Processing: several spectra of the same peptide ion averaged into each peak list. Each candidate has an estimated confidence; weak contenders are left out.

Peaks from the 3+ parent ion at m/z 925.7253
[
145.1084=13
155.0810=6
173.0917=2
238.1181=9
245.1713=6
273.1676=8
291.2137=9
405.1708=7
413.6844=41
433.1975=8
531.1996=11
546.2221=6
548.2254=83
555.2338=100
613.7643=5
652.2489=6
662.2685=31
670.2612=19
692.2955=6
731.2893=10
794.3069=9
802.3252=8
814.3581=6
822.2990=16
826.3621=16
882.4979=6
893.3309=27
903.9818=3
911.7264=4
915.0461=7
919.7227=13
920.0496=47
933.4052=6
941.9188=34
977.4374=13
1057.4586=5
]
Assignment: (itraq4)-QC(cam)DNC(cam)APGTLMASHFDRDYC(cam)GR (0.99)
Chemical formula: C109[13C]3H171N36[15N]O38S4
Annotated peaks: 145.1084 is cleaved tag; 155.0810 is internal PG; 245.1713 is a1; 273.1676 is b1; 405.1708 is y6-NH3²⁺; 413.6844 is y6²⁺; 433.1975 is b2; 531.1996 is b3-NH3; 548.2254 is b3; 555.2338 is y4; 652.2489 is y5-H2O; 662.2685 is b4; 670.2612 is y5; 692.2955 is y11²⁺; 794.3069 is a5; 814.3581 is y13²⁺; 822.2990 is b5; 826.3621 is y6; 893.3309 is b6; 919.7227 is p-H2O³⁺; 920.0496 is p-NH3³⁺; 933.4052 is y16-NH3²⁺; 941.9188 is y16²⁺; 977.4374 is y17²⁺; 1057.4586 is y18²⁺

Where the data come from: The analysed material came from Plasmodium falciparum. The spectra were recorded with HCD fragmentation.